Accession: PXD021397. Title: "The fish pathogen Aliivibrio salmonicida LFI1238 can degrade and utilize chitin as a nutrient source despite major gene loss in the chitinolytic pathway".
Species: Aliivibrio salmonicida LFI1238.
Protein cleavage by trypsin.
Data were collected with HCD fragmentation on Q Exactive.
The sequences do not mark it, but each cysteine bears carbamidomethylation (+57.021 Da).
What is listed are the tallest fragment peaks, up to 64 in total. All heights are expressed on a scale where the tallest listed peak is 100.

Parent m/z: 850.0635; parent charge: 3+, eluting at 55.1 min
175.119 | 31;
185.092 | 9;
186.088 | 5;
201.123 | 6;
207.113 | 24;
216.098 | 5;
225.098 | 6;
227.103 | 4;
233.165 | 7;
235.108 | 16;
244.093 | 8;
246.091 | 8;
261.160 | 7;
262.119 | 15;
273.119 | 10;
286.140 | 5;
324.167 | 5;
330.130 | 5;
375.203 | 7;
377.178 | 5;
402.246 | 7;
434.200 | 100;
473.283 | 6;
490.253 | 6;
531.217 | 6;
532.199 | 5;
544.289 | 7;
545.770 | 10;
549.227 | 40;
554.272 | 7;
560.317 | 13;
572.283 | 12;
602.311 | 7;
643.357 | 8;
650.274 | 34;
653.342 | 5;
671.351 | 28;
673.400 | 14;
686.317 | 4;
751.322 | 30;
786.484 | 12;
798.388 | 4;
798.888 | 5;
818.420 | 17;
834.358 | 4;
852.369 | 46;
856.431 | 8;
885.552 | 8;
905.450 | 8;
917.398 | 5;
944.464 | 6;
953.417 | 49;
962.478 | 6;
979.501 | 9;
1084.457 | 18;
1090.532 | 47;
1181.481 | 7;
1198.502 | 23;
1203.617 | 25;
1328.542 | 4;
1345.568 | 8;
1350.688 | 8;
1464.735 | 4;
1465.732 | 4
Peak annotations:
175.119	y1
186.088	internal-GQ
201.123	internal-LS
207.113	a2
225.098	internal-SH
233.165	internal-FL-CO
235.108	b2
246.091	internal-NM
261.160	internal-FL
262.119	internal-FN
273.119	y2-NH3
324.167	internal-SHV
375.203	internal-LFN
377.178	y3
434.200	y4
531.217	y5-H2O
532.199	y5-NH3
544.289	a5
545.770	b10 2+
549.227	y5
554.272	b5-H2O
572.283	b5
602.311	b11 2+
643.357	a6
650.274	y6
653.342	b6-H2O
671.351	b6
751.322	y7
798.388	b14 2+
798.888	b14 2+ M+1
818.420	b7
834.358	y8-H2O
852.369	y8
905.450	b8
944.464	b9-H2O
953.417	y9
962.478	b9
1084.457	y10
1090.532	b10
1181.481	y11-NH3
1198.502	y11
1203.617	b11
1328.542	y12-NH3
1345.568	y12
1350.688	b12
1464.735	b13
1465.732	b13 M+1
Ranking: {"SFLSHVFSGQLFNMTTTTN[Deamidated]GSDR": "99%"}
Elemental formula: C110H166N30O38S
Error: -0.5 ppm
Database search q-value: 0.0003
Neutral mass: 2547.169 Da
Residues the ladder does not order: S1-F2, L3-H5, S21-D22